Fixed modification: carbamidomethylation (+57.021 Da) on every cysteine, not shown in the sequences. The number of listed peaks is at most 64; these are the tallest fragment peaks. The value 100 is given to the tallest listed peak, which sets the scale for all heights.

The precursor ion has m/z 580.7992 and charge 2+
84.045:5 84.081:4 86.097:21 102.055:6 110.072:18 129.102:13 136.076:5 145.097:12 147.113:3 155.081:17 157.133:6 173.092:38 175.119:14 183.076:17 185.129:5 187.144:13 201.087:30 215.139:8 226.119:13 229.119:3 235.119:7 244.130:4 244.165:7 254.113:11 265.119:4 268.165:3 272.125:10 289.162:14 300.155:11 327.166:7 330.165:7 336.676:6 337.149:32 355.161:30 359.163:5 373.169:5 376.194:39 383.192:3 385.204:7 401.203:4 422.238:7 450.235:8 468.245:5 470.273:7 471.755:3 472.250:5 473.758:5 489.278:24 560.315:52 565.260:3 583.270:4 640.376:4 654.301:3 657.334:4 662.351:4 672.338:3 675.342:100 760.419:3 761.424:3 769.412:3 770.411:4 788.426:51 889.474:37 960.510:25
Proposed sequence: EAATLDALSGGR
P(correct): 0.99
Modified residues: none
Backbone bonds with an ion: 9 of 11
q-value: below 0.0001
Protein match: Luciferase-like domain-containing protein (FRAAL2800, Q0RM08)
Residues: 94-105
Protein's organism: Frankia alni
Peak annotations:
84.05: Imm-E-H2O
86.10: Imm-L/I
102.06: a1
157.13: internal-AL-CO
173.09: a2
175.12: y1
183.08: b2-H2O
185.13: internal-AL
187.14: internal-TL-CO
201.09: b2
215.14: internal-TL
229.12: internal-LD
244.13: a3
254.11: b3-H2O
272.13: b3
289.16: y3
300.16: internal-LDA
330.17: internal-TLD
355.16: b4-H2O
359.16: y4-NH3
373.17: b4
376.19: y4
401.20: internal-ATLD
468.25: b5-H2O
471.76: y10-H2O^2
472.25: y5-NH3
489.28: y5
560.32: y6
583.27: b6-H2O
657.33: y7-H2O
675.34: y7
770.41: y8-H2O
788.43: y8
889.47: y9
960.51: y10

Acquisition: Sample origin: Frankia alni ACN14a. Recorded for this sample: strain: ACN14a. The proteins had been digested by trypsin. Data acquired on Q Exactive.